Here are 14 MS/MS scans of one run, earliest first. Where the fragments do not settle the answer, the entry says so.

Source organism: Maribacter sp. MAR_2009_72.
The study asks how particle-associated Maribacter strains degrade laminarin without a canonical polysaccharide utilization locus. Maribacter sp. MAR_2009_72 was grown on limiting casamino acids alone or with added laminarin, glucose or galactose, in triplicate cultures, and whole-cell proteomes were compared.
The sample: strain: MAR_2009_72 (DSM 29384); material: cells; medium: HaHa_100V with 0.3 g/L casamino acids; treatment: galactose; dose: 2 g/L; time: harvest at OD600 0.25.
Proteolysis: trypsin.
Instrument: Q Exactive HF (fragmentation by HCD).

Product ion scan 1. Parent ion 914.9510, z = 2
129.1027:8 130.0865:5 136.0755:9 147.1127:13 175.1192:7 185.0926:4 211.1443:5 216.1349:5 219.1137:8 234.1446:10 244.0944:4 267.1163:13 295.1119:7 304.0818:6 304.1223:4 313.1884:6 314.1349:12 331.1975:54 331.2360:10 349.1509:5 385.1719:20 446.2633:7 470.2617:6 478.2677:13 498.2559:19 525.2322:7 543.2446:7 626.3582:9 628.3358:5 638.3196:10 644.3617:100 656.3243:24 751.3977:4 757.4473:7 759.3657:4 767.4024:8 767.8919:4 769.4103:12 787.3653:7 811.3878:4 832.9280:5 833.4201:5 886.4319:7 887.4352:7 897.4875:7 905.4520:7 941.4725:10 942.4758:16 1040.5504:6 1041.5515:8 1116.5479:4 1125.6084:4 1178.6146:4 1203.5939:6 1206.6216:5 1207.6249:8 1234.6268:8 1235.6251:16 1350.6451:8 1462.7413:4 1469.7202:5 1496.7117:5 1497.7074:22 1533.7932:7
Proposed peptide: YMAGGIGHVGATSFFPSK isolated at M+2 - fairly high, 90%
Molecular formula: C84H123N21O23S
Matched intensity: 40%
Explained peaks: 147.1127: y1+, 234.1446: y2+, 331.1975: y3+, 478.2677: y4+, 941.4725: y9+, 1040.5504: y10+, 1234.6268: y12+, 295.1119: b2+, 787.3653: b8+, 886.4319: b9+, 1496.7117: b15+, 129.1027: y1-H2O+, 130.0865: y1-NH3+, 216.1349: y2-H2O+, 313.1884: y3-H2O+, 267.1163: a2+, 759.3657: a8+, 905.4520: precursor-NH3++, 136.0755: Imm-Y, 887.4352: b9+ M+1, 942.4758: y9+ M+1, 1041.5515: y10+ M+1, 1235.6251: y12+ M+1, 1497.7074: b15+ M+1

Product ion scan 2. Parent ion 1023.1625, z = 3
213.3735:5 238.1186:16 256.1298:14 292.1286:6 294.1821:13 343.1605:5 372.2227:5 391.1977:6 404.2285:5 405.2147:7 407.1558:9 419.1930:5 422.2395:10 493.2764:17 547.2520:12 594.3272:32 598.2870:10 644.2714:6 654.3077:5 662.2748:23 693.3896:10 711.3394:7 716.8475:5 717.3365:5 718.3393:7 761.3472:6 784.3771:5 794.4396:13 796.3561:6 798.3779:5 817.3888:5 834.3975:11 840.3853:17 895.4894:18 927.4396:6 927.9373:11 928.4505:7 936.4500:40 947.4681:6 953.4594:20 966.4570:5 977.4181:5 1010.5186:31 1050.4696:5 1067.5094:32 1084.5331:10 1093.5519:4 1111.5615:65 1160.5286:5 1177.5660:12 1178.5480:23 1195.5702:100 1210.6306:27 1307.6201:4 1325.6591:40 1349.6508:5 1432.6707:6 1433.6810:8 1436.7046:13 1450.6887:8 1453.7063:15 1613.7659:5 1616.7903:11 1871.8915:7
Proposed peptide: AGTGLSSHELNQPGTYQDVTDTTVTAQFK isolated at M+1 - high, 99%
Molecular formula: C131H204N36O49
Matched intensity: 87%
Explained peaks: 294.1821: y2+, 422.2395: y3+, 493.2764: y4+, 594.3272: y5+, 693.3896: y6+, 794.4396: y7+, 895.4894: y8+, 1010.5186: y9+, 1111.5615: y10+, 1210.6306: y11+, 1325.6591: y12+, 1453.7063: y13+, 1616.7903: y14+, 1871.8915: y17+, 936.4500: y17++, 1178.5480: y21++, 711.3394: b8+, 840.3853: b9+, 953.4594: b10+, 1067.5094: b11+, 1195.5702: b12+, 598.2870: b12++, 1349.6508: b14+, 1450.6887: b15+, 1613.7659: b16+, 404.2285: y3-H2O+, 405.2147: y3-NH3+, 1093.5519: y10-H2O+, 1436.7046: y13-NH3+, 927.4396: y17-H2O++, 927.9373: y17-NH3++, 1050.4696: b11-NH3+, 1177.5660: b12-H2O+, 1432.6707: b15-H2O+, 1433.6810: b15-NH3+, 716.8475: b15-H2O++, 717.3365: b15-NH3++, 798.3779: b16-H2O++, 238.1186: int(PGT-H2O), 256.1298: int(PGT), 292.1286: int(YQ), 343.1605: int(QDV), 407.1558: int(YQD), 419.1930: int(PGTY), 547.2520: int(PGTYQ), 662.2748: int(PGTYQD)

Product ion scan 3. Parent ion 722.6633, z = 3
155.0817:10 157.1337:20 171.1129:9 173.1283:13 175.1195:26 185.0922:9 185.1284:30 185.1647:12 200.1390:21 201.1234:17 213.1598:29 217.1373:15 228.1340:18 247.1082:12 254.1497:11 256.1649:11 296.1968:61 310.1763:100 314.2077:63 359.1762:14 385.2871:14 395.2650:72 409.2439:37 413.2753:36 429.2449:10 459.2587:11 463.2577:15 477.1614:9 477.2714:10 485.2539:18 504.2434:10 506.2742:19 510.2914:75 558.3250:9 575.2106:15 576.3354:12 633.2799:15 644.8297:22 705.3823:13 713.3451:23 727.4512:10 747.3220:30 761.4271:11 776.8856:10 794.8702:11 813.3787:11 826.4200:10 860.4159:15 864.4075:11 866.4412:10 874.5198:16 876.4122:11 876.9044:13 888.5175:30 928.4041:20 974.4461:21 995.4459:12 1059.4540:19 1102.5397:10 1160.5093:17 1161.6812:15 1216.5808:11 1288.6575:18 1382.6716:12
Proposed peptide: EYNN(+0.98)AIMLNQNLNEEEAR - low, 40% or EYN(+0.98)NAIMLNQNLNEEEAR - very low, 30% or EYNNAIMLN(+0.98)QNLNEEEAR - very low, 5%
Explained peaks (top candidate): 175.1195: y1+, 504.2434: y4+, 633.2799: y5+, 747.3220: y6+, 860.4159: y7+, 974.4461: y8+, 575.2106: b5-H2O+

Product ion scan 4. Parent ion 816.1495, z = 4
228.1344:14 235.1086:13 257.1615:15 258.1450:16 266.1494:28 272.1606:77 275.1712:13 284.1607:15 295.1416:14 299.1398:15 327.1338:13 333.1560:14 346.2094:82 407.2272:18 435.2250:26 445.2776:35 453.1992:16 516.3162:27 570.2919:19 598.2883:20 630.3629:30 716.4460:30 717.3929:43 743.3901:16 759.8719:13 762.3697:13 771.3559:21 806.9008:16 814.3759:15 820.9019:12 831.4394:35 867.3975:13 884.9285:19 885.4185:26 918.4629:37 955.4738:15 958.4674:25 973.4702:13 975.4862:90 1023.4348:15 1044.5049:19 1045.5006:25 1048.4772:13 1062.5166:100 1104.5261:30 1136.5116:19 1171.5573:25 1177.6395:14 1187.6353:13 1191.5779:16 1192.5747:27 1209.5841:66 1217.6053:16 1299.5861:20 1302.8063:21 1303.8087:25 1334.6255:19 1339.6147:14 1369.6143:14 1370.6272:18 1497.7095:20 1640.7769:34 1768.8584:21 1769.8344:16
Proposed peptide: TGIYYTDANGEDKLVQPSVFSGSNSNAVAQK isolated at M+1 - fairly high, 95%
Molecular formula: C141H218N38O51
Matched intensity: 69%
Explained peaks: 275.1712: y2+, 346.2094: y3+, 445.2776: y4+, 516.3162: y5+, 630.3629: y6+, 717.3929: y7+, 831.4394: y8+, 918.4629: y9+, 975.4862: y10+, 1062.5166: y11+, 1209.5841: y12+, 272.1606: b3+, 435.2250: b4+, 598.2883: b5+, 814.3759: b7+, 771.3559: b14++, 1640.7769: b15+, 820.9019: b15++, 1768.8584: b16+, 884.9285: b16++, 257.1615: y2-H2O+, 258.1450: y2-NH3+, 958.4674: y10-NH3+, 1044.5049: y11-H2O+, 1045.5006: y11-NH3+, 1191.5779: y12-H2O+, 1192.5747: y12-NH3+, 867.3975: b8-H2O+, 407.2272: a4+, 570.2919: a5+, 228.1344: int(VQ), 235.1086: int(FS), 266.1494: int(PSV-H2O), 284.1607: int(PSV), 299.1398: int(YY-CO), 327.1338: int(YY)

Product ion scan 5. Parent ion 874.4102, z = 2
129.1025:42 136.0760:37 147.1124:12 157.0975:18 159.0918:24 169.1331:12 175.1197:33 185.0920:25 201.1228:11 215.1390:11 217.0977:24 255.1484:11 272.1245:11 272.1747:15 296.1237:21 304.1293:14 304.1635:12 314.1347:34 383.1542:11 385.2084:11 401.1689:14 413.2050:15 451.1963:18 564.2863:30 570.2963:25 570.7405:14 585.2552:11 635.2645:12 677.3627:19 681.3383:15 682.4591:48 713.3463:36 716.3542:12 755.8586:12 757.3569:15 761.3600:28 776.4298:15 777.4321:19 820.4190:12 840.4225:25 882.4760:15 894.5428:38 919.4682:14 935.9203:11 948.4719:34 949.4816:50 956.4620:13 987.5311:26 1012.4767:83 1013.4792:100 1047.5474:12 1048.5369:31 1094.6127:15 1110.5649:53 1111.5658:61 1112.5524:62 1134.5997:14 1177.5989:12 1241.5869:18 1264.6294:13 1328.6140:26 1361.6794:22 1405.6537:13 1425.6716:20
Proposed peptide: FSSPSEVGDYILM(+15.99)ER isolated at M+2 - high, 99%
Molecular formula: C76H116N18O27S
Matched intensity: 46%
Explained peaks: 175.1197: y1+, 304.1635: y2+, 451.1963: y3+, 564.2863: y4+, 677.3627: y5+, 840.4225: y6+, 1012.4767: y8+, 1111.5658: y9+, 635.2645: b6+, 776.4298: y6-CH4SO+, 948.4719: y8-CH4SO+, 1047.5474: y9-CH4SO+, 217.0977: b2-H2O+, 304.1293: b3-H2O+, 272.1245: int(SSP), 296.1237: int(PSE-H2O), 314.1347: int(PSE), 401.1689: int(SPSE), 413.2050: int(PSEV), 585.2552: int(PSEVGD), 136.0760: Imm-Y, 777.4321: y6-CH4SO+ M+1, 949.4816: y8-CH4SO+ M+1, 1013.4792: y8+ M+1

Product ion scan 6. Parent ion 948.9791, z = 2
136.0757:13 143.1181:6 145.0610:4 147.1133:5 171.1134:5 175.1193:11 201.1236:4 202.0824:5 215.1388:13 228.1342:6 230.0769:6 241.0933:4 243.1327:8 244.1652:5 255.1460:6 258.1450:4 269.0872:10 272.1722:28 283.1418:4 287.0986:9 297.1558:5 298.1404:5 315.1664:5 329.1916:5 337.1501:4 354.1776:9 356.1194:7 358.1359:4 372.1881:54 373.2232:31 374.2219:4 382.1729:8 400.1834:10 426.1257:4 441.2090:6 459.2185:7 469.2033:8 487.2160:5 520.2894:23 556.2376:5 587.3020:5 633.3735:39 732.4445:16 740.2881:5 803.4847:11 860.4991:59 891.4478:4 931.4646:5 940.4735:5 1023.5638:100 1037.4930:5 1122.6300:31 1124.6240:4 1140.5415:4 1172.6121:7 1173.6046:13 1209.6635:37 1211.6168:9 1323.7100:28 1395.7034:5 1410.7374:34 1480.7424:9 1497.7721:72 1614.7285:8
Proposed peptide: GN(+0.98)GGISSNSVYGAVLFTPR - fairly high, 95%
Molecular formula: C83H129N23O28
Matched intensity: 81%
Explained peaks: 175.1193: y1+, 272.1722: y2+, 373.2232: y3+, 520.2894: y4+, 633.3735: y5+, 732.4445: y6+, 803.4847: y7+, 860.4991: y8+, 1023.5638: y9+, 1122.6300: y10+, 1209.6635: y11+, 1323.7100: y12+, 1410.7374: y13+, 1497.7721: y14+, 230.0769: b3+, 287.0986: b4+, 400.1834: b5+, 487.2160: b6+, 255.1460: y2-NH3+, 1480.7424: y14-NH3+, 269.0872: b4-H2O+, 382.1729: b5-H2O+, 469.2033: b6-H2O+, 556.2376: b7-H2O+, 145.0610: a2+, 202.0824: a3+, 372.1881: a5+, 459.2185: a6+, 940.4735: precursor-NH3++, 143.1181: int(GI-CO), 171.1134: int(GI), 201.1236: int(IS), 228.1342: int(GGI), 258.1450: int(GIS), 315.1664: int(GGIS), 136.0757: Imm-Y

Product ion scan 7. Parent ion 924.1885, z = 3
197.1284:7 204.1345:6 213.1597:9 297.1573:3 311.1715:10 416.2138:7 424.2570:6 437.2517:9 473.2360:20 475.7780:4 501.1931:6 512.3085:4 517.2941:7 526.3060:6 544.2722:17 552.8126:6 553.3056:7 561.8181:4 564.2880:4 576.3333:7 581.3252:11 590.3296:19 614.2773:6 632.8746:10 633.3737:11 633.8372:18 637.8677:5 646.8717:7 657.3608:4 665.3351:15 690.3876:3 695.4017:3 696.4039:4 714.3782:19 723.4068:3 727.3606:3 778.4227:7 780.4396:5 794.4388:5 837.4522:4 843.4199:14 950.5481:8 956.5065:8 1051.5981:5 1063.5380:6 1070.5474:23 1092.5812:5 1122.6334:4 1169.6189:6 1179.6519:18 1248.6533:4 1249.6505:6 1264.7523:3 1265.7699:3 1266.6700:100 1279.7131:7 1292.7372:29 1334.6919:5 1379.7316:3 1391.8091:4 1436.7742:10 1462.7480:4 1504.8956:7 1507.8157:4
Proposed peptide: VIPPNKPVFGLTAGLPVNLEGLAGPN(+0.98)GK - fairly high, 95%
Molecular formula: C128H208N32O36
Matched intensity: 57%
Explained peaks: 204.1345: y2+, 416.2138: y4+, 473.2360: y5+, 544.2722: y6+, 657.3608: y7+, 714.3782: y8+, 843.4199: y9+, 956.5065: y10+, 1070.5474: y11+, 1169.6189: y12+, 1266.6700: y13+, 633.8372: y13++, 690.3876: y14++, 1436.7742: y15+, 1507.8157: y16+, 1279.7131: y26++, 213.1597: b2+, 1391.8091: b14+, 696.4039: b14++, 1504.8956: b15+, 1248.6533: y13-H2O+, 1249.6505: y13-NH3+, 197.1284: int(PV), 311.1715: int(PVN), 424.2570: int(LPVN), 437.2517: int(PPNK), 633.3737: int(PPNKPV)

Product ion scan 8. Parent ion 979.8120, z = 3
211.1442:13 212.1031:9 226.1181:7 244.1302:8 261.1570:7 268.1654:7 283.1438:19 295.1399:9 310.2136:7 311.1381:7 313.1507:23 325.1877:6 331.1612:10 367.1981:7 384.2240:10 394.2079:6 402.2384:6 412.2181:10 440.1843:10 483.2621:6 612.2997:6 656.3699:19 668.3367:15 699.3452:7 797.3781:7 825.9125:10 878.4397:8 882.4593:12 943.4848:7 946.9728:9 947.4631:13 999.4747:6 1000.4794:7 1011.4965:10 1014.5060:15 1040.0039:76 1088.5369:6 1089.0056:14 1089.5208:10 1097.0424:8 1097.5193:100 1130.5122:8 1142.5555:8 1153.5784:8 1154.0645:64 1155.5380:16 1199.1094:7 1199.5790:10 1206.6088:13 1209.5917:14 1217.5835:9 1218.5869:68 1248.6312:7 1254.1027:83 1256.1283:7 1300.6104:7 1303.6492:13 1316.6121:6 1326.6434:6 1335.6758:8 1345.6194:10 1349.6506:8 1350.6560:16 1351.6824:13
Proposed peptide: VGSSVAEIN(+0.98)GEEISIDEFRQEVETAAR isolated at M+1 - fairly high, 90%
Molecular formula: C123H198N34O49
Matched intensity: 61%
Explained peaks: 1335.6758: y11+, 668.3367: y11++, 825.9125: y14++, 882.4593: y15++, 946.9728: y16++, 1011.4965: y17++, 1040.0039: y18++, 1097.5193: y19++, 1154.0645: y20++, 1218.5869: y21++, 1254.1027: y22++, 1303.6492: y23++, 244.1302: b3+, 331.1612: b4+, 1089.0056: y19-NH3++, 1209.5917: y21-H2O++, 226.1181: b3-H2O+, 313.1507: b4-H2O+, 412.2181: b5-H2O+, 483.2621: b6-H2O+, 612.2997: b7-H2O+, 1155.5380: b12-H2O+

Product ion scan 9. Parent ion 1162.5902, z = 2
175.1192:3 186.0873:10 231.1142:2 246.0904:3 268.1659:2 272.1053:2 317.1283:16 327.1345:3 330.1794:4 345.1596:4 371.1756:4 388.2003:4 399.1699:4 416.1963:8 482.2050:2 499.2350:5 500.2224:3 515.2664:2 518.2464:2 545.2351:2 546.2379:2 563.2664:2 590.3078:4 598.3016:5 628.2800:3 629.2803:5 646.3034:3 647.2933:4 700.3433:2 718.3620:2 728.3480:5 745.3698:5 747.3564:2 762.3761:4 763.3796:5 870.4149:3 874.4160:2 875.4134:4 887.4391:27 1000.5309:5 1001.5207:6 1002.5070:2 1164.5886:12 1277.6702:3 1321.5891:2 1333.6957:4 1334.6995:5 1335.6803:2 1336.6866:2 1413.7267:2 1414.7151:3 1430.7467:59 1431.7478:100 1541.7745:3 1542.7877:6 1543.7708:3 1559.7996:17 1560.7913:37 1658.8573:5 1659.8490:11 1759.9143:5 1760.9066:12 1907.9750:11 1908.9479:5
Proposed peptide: ANMVFTVEPGIYIPAENMGIR isolated at M+2 - high, 99%
Molecular formula: C104H164N26O30S2
Matched intensity: 78%
Explained peaks: 175.1192: y1+, 590.3078: y5+, 887.4391: y8+, 1000.5309: y9+, 1333.6957: y12+, 1430.7467: y13+, 1559.7996: y14+, 1658.8573: y15+, 1759.9143: y16+, 186.0873: b2+, 317.1283: b3+, 416.1963: b4+, 563.2664: b5+, 763.3796: b7+, 870.4149: y8-NH3+, 1413.7267: y13-NH3+, 1541.7745: y14-H2O+, 399.1699: b4-NH3+, 546.2379: b5-NH3+, 646.3034: b6-H2O+, 745.3698: b7-H2O+, 874.4160: b8-H2O+, 388.2003: a4+, 231.1142: int(MV), 246.0904: int(NM), 268.1659: int(PGI), 345.1596: int(NMV), 875.4134: b8-H2O+ M+1, 1334.6995: y12+ M+1, 1431.7478: y13+ M+1, 1542.7877: y14-H2O+ M+1, 1560.7913: y14+ M+1, 1659.8490: y15+ M+1, 1760.9066: y16+ M+1

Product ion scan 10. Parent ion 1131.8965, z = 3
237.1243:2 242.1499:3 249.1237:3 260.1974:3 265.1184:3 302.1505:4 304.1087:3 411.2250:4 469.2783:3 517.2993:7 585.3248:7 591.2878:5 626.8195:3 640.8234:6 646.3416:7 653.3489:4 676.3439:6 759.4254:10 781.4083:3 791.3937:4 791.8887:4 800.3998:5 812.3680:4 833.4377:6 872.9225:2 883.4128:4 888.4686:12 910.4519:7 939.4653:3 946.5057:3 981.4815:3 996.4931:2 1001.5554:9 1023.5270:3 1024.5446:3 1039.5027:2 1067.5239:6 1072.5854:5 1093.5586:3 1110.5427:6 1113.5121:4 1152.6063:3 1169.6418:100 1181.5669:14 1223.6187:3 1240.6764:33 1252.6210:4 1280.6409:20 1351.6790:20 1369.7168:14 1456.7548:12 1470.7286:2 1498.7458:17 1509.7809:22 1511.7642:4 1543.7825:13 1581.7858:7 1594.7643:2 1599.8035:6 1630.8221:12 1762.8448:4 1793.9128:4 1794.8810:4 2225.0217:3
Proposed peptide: GIAQVFADHGANVAFTYSSSEAPALELEQELK isolated at M+1 - high, 99%
Molecular formula: C151H230N38O51
Matched intensity: 79%
Explained peaks: 260.1974: y2+, 517.2993: y4+, 646.3416: y5+, 759.4254: y6+, 888.4686: y7+, 1001.5554: y8+, 1072.5854: y9+, 1169.6418: y10+, 585.3248: y10++, 1240.6764: y11+, 1369.7168: y12+, 1456.7548: y13+, 1543.7825: y14+, 1630.8221: y15+, 242.1499: b3+, 469.2783: b5+, 939.4653: b9+, 996.4931: b10+, 1067.5239: b11+, 1181.5669: b12+, 591.2878: b12++, 1280.6409: b13+, 640.8234: b13++, 1351.6790: b14+, 676.3439: b14++, 1498.7458: b15+, 1599.8035: b16+, 800.3998: b16++, 1762.8448: b17+, 1152.6063: y10-NH3+, 1581.7858: b16-H2O+, 791.3937: b16-H2O++, 791.8887: b16-NH3++, 872.9225: b17-H2O++, 237.1243: int(TY-CO), 249.1237: int(FT), 265.1184: int(TY), 411.2250: int(PALE), 653.3489: int(PALELE)

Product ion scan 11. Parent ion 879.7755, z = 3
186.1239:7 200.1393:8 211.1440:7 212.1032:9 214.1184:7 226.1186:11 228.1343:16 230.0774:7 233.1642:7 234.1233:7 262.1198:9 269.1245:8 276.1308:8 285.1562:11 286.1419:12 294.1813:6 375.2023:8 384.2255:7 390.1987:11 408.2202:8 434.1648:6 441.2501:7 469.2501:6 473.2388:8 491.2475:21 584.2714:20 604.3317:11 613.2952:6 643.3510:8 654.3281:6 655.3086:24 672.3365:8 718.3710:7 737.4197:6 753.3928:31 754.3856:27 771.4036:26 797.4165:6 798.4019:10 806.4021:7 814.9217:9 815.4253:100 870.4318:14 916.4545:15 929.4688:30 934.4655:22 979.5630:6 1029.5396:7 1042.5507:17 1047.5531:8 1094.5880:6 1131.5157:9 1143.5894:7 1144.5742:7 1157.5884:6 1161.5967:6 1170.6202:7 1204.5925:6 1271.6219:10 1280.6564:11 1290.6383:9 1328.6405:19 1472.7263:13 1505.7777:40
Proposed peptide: QPLFDAVYINFGNN(+0.98)LNPNLTNEK isolated at M+1 - medium, 75% or QPLFDAVYINFGN(+0.98)NLNPNLTNEK isolated at M+1 - very low, 15%
Explained peaks (top candidate): 390.1987: y3+, 491.2475: y4+, 604.3317: y5+, 718.3710: y6+, 815.4253: y7+, 408.2202: y7++, 929.4688: y8+, 1042.5507: y9+, 1157.5884: y10+, 1271.6219: y11+, 1328.6405: y12+, 226.1186: b2+, 672.3365: b6+, 771.4036: b7+, 934.4655: b8+, 1047.5531: b9+, 1161.5967: b10+, 473.2388: y4-H2O+, 797.4165: y7-H2O+, 798.4019: y7-NH3+, 469.2501: b4-NH3+, 584.2714: b5-NH3+, 654.3281: b6-H2O+, 655.3086: b6-NH3+, 753.3928: b7-H2O+, 754.3856: b7-NH3+, 916.4545: b8-H2O+, 1029.5396: b9-H2O+, 1143.5894: b10-H2O+, 1144.5742: b10-NH3+, 1290.6383: b11-H2O+, 200.1393: int(IN-CO), 211.1440: int(PL), 212.1032: int(NP), 228.1343: int(IN), 230.0774: int(NN(+0.98)), 234.1233: int(NF-CO), 262.1198: int(NF), 286.1419: int(DAV), 375.2023: int(INF), 434.1648: int(FGNN(+0.98))

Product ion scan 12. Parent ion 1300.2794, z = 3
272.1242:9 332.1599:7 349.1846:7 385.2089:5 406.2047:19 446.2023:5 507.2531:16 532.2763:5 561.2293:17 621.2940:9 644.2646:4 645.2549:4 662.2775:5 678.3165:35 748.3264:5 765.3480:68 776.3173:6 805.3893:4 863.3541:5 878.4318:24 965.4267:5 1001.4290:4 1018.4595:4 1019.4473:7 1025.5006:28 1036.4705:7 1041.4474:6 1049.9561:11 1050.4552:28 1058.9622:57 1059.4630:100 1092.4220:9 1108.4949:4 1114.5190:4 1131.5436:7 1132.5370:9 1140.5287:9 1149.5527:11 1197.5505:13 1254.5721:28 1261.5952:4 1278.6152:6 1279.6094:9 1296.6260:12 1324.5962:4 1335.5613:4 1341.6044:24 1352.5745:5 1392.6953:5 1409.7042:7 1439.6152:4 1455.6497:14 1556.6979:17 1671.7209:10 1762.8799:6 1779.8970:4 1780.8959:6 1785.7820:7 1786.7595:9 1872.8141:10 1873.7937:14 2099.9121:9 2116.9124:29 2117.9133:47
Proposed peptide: GLSSFSGSNQALFIVDGVPFSNDTNSGGDFLSGNTGSSR isolated at M+3 - high, 99%
Molecular formula: C166H251N47O62
Matched intensity: 87%
Explained peaks: 349.1846: y3+, 406.2047: y4+, 507.2531: y5+, 621.2940: y6+, 678.3165: y7+, 765.3480: y8+, 878.4318: y9+, 1025.5006: y10+, 1140.5287: y11+, 1197.5505: y12+, 1254.5721: y13+, 1341.6044: y14+, 1455.6497: y15+, 1556.6979: y16+, 1671.7209: y17+, 1872.8141: y19+, 2116.9124: y21+, 1058.9622: y21++, 1108.4949: y22++, 965.4267: b10+, 1036.4705: b11+, 1149.5527: b12+, 1296.6260: b13+, 1409.7042: b14+, 1779.8970: b18+, 332.1599: y3-NH3+, 748.3264: y8-NH3+, 1001.4290: y20-H2O++, 1049.9561: y21-H2O++, 1050.4552: y21-NH3++, 1018.4595: b11-H2O+, 1019.4473: b11-NH3+, 1131.5436: b12-H2O+, 1132.5370: b12-NH3+, 1278.6152: b13-H2O+, 1762.8799: b18-NH3+, 272.1242: int(VDG), 385.2089: int(IVDG), 446.2023: int(PFSN), 561.2293: int(PFSND), 662.2775: int(PFSNDT), 1059.4630: y21++ M+1, 1279.6094: b13-H2O+ M+1, 1780.8959: b18+ M+1, 2117.9133: y21+ M+1

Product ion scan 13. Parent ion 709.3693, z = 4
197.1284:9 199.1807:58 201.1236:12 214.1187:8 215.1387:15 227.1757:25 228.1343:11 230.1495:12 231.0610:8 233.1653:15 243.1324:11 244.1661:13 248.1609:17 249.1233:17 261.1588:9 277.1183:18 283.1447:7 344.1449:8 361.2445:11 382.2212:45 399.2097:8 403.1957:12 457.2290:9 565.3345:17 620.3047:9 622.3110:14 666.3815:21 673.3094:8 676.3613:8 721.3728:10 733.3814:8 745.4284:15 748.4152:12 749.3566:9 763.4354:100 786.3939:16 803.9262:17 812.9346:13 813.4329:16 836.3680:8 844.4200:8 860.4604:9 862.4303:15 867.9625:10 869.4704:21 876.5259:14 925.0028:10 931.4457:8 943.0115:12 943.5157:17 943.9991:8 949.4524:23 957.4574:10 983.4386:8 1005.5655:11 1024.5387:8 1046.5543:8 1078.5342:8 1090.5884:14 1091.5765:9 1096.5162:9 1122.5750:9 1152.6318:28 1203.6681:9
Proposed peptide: LLN(+0.98)DVTEYFIENTKFELPTGFLTK isolated at M+1 - fairly high, 90%
Molecular formula: C133H201N27O41
Matched intensity: 73%
Explained peaks: 248.1609: y2+, 361.2445: y3+, 565.3345: y5+, 666.3815: y6+, 763.4354: y7+, 382.2212: y7++, 876.5259: y8+, 1005.5655: y9+, 1152.6318: y10+, 748.4152: y13++, 812.9346: y14++, 869.4704: y15++, 943.0115: y16++, 1024.5387: y17++, 227.1757: b2+, 457.2290: b4+, 786.3939: b7+, 949.4524: b8+, 1096.5162: b9+, 230.1495: y2-H2O+, 745.4284: y7-H2O+, 803.9262: y14-H2O++, 931.4457: b8-H2O+, 199.1807: a2+, 197.1284: int(LT-H2O), 201.1236: int(VT), 215.1387: int(LT), 231.0610: int(N(+0.98)D), 233.1653: int(FI-CO), 243.1324: int(IE), 249.1233: int(FE-CO), 261.1588: int(FI), 277.1183: int(FE), 344.1449: int(LN(+0.98)D), 403.1957: int(PTGF), 813.4329: y14++ M+1, 943.5157: y16++ M+1

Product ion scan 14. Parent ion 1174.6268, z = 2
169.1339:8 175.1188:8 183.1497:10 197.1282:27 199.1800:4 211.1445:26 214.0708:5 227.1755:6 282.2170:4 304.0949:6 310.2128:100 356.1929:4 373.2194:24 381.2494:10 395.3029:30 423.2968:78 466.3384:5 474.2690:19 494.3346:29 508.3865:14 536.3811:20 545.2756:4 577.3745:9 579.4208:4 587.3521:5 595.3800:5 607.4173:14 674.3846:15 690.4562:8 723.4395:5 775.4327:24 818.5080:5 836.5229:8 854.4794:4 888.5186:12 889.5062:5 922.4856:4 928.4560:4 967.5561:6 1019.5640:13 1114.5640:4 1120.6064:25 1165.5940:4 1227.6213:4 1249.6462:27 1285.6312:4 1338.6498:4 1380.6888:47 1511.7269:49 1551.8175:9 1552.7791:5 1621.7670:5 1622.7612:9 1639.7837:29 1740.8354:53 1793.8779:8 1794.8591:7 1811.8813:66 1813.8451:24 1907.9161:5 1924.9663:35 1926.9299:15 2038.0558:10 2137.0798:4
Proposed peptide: IPVIIATQMMETMITSLTPTR isolated at M+1 - high, 99%
Molecular formula: C102H179N25O31S3
Matched intensity: 87%
Explained peaks: 175.1188: y1+, 373.2194: y3+, 474.2690: y4+, 587.3521: y5+, 674.3846: y6+, 775.4327: y7+, 888.5186: y8+, 1019.5640: y9+, 1120.6064: y10+, 1249.6462: y11+, 1380.6888: y12+, 1511.7269: y13+, 1639.7837: y14+, 1740.8354: y15+, 1811.8813: y16+, 1924.9663: y17+, 2038.0558: y18+, 211.1445: b2+, 310.2128: b3+, 423.2968: b4+, 536.3811: b5+, 607.4173: b6+, 836.5229: b8+, 967.5561: b9+, 356.1929: y3-NH3+, 1621.7670: y14-H2O+, 1622.7612: y14-NH3+, 1793.8779: y16-H2O+, 1794.8591: y16-NH3+, 1907.9161: y17-NH3+, 690.4562: b7-H2O+, 818.5080: b8-H2O+, 183.1497: a2+, 282.2170: a3+, 395.3029: a4+, 508.3865: a5+, 579.4208: a6+, 169.1339: int(PV-CO), 197.1282: int(PV), 199.1800: int(II-CO), 227.1755: int(II), 494.3346: int(PVIIA), 595.3800: int(PVIIAT)